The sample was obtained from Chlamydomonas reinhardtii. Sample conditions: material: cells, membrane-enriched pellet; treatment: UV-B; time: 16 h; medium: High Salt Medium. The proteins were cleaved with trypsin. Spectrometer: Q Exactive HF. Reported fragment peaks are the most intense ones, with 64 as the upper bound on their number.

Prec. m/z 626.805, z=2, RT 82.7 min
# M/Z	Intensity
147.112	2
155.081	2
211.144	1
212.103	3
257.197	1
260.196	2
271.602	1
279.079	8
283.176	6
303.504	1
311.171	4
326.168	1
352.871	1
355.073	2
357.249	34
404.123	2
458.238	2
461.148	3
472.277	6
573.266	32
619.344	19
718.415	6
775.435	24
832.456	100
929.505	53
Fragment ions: 147.112 -> y1 +K; 260.196 -> y2 +L; 357.249 -> y3 +P; 472.277 -> y4 +D; 619.344 -> y5 +F; 718.415 -> y6 +V; 775.435 -> y7 +G; 832.456 -> y8 +G; 929.505 -> y9 +P; 155.081 -> internal PG; 211.144 -> internal PL; 212.103 -> internal PGG; 311.171 -> internal PGGV; 326.168 -> internal DPL; 458.238 -> internal PGGVF; 573.266 -> internal PGGVFD
Sequences that fit:
1. C[+57.0215]YPGGVFDPLK, probability 0.99
Molecular formula: C58H85N13O16S
Cleavages seen: 9 of 10
Species: Chlamydomonas reinhardtii
Measured neutral mass: 1251.595 Da
Residues the ladder does not order: C1-Y2